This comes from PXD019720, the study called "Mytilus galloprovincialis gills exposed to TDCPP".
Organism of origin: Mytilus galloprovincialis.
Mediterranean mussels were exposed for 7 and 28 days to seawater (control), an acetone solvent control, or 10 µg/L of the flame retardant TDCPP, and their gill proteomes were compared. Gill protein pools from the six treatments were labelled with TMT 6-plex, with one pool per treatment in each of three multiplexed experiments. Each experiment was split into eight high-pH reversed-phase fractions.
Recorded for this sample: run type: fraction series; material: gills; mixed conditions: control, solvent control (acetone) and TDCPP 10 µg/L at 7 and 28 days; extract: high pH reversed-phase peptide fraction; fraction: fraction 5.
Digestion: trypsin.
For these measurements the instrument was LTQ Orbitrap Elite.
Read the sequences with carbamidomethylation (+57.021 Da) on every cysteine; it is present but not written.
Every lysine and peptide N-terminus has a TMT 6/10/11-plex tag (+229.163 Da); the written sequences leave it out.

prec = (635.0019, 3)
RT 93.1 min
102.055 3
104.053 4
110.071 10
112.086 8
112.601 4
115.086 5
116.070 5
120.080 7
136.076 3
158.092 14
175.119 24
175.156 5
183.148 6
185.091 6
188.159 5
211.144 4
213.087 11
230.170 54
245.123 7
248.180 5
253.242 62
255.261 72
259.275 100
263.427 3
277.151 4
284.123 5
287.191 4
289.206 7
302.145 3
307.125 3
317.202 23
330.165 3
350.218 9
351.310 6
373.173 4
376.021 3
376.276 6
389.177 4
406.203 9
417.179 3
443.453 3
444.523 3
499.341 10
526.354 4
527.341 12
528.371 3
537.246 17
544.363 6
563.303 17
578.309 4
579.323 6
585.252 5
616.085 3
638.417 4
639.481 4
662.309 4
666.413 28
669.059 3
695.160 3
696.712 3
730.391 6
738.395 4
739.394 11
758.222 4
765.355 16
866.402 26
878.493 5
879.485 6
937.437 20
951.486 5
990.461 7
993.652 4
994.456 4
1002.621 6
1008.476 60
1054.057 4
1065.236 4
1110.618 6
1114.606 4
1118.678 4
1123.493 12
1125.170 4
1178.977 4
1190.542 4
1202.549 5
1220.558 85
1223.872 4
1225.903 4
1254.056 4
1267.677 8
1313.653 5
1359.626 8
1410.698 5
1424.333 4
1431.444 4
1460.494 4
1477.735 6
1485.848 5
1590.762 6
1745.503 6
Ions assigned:
175.119,y1 +R
406.203,y4 +SGS
537.246,y5 +M
765.355,y7 +EV
866.402,y8 +T
937.437,y9 +A
1008.476,y10 +A
1123.493,y11 +D
1220.558,y12 +P
317.202,b1 +S
527.341,b3 +PI
1267.677,b10
158.092,y1-NH3
245.123,y2-NH3
302.145,y3-NH3
389.177,y4-NH3
990.461,y10-H2O
1202.549,y12-H2O
1359.626,y13-NH3
666.413,b4-NH3
878.493,b6-NH3
289.206,a1
499.341,a3
284.123,PDA internal
330.165,TEV internal
373.173,AATE internal
579.323,PIRPD internal
585.252,PDAATE internal
102.055,imm E
104.053,imm M
112.086,imm R-NH3
230.170,intact tag
Leading candidate: SPIRPDAATEVMSGSR
Match probability: 99%
Modified residues: only the fixed ones
Formula: C76[13C]4H136N23[15N]O27S
Calculated monoisotopic mass: 1901.9832 Da
Error: +0.4 ppm
Backbone bonds with an ion: 12 of 15
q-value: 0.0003
From protein: Matrix metalloproteinase-14 (Membrane-inserted) (MGAL_10B064187, A0A8B6GWE8)
Residues: 343-358
Residues whose order the peaks leave open: P2-I3, S13-S15